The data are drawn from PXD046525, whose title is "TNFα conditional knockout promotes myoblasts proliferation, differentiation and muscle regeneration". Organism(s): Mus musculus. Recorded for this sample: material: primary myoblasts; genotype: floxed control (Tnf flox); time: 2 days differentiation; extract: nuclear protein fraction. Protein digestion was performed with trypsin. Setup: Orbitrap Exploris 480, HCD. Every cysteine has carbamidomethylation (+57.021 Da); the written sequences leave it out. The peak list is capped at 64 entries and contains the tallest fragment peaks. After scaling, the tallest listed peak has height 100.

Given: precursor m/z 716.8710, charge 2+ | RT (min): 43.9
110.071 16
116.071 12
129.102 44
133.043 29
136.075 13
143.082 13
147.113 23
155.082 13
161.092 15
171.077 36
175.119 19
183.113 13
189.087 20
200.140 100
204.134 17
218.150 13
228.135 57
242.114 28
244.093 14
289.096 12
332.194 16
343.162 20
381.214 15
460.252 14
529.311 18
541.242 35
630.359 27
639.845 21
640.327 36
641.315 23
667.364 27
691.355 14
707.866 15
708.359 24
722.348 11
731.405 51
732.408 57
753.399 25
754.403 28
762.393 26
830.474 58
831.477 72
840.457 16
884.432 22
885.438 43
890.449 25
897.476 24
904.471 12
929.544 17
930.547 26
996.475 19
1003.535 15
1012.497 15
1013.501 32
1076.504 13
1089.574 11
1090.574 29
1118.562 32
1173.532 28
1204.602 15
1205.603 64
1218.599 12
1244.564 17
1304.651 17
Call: KWDLQAASVVCR
Confidence in the match: 90%
Alternatives: none
Mods: only the fixed ones
Mass error: -1.3 ppm
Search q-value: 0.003
Species: Mus musculus
Observed mass: 1431.727 Da
Annotated peaks: {"175.119": "y1", "691.355": "y6", "762.393": "y7", "890.449": "y8", "1003.535": "y9", "1118.562": "y10", "1304.651": "y11", "707.866": "precursor-H2O++", "708.359": "precursor-NH3++", "133.043": "immonium C(cam)"}
Apparently also in the isolation window: NLDCVVTGLQQGK, charge 2, m/z 716.37; its peaks: y1 147.113, y2 204.134, b2 228.135, y3 332.194, b3 343.162, y4 460.252, y6 630.359, y7 731.405, y8 830.474, y9 929.544, y10 1089.574, y11 1204.602